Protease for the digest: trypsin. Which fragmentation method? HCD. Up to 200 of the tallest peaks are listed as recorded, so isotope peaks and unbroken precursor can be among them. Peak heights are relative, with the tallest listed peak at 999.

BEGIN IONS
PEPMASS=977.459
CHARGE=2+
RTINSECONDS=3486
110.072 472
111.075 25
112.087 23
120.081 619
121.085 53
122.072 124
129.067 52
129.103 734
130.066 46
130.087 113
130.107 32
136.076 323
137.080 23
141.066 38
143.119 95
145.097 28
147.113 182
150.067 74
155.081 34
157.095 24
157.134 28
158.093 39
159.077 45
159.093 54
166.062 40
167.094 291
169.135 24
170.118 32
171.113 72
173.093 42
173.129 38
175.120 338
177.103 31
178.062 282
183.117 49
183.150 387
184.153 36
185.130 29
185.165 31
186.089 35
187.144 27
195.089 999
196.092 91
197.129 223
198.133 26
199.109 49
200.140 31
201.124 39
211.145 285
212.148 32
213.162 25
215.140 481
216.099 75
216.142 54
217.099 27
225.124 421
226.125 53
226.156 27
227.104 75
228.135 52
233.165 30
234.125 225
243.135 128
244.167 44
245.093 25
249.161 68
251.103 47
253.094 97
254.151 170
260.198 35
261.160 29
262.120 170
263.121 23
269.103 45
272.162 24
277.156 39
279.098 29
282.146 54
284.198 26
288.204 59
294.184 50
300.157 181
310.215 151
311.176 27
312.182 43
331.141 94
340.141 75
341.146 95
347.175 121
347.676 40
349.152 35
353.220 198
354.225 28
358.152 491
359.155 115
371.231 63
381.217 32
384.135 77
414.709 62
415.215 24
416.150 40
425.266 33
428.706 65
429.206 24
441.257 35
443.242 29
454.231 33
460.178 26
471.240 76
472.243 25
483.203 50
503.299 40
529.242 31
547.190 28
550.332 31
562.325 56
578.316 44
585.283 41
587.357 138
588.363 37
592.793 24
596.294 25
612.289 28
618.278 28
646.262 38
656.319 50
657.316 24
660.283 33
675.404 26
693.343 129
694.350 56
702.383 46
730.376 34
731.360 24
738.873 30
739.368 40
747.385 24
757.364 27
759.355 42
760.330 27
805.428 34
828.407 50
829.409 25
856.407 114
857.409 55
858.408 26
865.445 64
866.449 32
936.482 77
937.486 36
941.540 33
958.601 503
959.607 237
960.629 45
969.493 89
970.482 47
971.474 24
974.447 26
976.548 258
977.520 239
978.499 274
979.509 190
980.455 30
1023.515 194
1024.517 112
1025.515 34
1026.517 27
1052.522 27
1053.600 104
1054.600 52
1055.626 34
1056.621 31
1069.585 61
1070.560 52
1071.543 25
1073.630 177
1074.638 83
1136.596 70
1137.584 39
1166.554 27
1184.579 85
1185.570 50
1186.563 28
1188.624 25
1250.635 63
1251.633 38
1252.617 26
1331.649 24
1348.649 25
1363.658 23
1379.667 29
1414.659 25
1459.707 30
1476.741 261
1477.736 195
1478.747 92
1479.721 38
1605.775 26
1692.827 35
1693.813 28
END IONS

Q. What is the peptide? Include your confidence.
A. NFSEPENLSAYDGLELR
Confidence in the match: 99%

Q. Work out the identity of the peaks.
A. 112.087 = imm(R-NH3), 120.081 = imm(F), 121.085 = imm(F) iso1, 136.076 = imm(Y), 137.080 = imm(Y) iso1, 158.093 = y1-NH3, 175.120 = y1, 234.125 = a2, 245.093 = b2-NH3, 254.151 = LSA-H2O internal, 262.120 = b2, 263.121 = b2 iso1, 272.162 = LSA internal, 282.146 = GLE-H2O internal, 288.204 = y2, 300.157 = GLE internal, 331.141 = b3-H2O, 341.146 = PEN internal, 349.152 = b3, 454.231 = PENL internal, 587.357 = y5, 588.363 = y5 iso1, 702.383 = y6, 738.873 = y13^2+, 865.445 = y7, 866.449 = y7 iso1, 936.482 = y8, 937.486 = y8 iso1, 1023.515 = y9, 1024.517 = y9 iso1, 1025.515 = y9 iso2, 1026.517 = y9 iso3, 1136.596 = y10, 1250.635 = y11, 1251.633 = y11 iso1, 1459.707 = y13-NH3, 1476.741 = y13, 1477.736 = y13 iso1, 1478.747 = y13 iso2, 1605.775 = y14, 1692.827 = y15

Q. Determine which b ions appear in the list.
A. b2 and b3.

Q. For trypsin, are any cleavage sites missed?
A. The peptide contains none.